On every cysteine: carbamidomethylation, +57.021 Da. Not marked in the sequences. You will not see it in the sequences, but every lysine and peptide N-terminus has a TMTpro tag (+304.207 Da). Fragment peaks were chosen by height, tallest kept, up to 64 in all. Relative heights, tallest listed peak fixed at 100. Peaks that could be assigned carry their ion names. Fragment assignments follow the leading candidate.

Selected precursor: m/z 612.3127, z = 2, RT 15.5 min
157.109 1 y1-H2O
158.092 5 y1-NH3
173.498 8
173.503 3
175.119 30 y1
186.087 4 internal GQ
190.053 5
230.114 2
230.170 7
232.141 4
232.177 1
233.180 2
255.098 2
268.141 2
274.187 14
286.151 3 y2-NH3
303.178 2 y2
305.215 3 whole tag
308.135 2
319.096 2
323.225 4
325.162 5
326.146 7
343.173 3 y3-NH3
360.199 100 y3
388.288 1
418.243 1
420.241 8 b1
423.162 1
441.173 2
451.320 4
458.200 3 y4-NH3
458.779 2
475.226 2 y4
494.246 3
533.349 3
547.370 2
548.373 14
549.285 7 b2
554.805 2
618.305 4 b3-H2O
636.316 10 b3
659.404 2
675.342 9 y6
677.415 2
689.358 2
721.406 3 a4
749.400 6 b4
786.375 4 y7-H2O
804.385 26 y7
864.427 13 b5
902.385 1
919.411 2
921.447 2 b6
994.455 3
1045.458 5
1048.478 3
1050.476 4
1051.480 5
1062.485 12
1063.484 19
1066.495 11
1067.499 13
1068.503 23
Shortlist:
* DESLDGQR: 99%
Modified residues: only the fixed ones
Molecular formula: C43[13C]7H83N13[15N]2O20
Calculated monoisotopic mass: 1222.6114 Da
Matched intensity: 54%
Stretches of unproven order: none

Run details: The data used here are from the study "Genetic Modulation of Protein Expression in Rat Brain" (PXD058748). The sample comes from Rattus norvegicus. Sample details: material: whole brain. Proteins were subjected to digestion with trypsin. Measured on Orbitrap Fusion (HCD).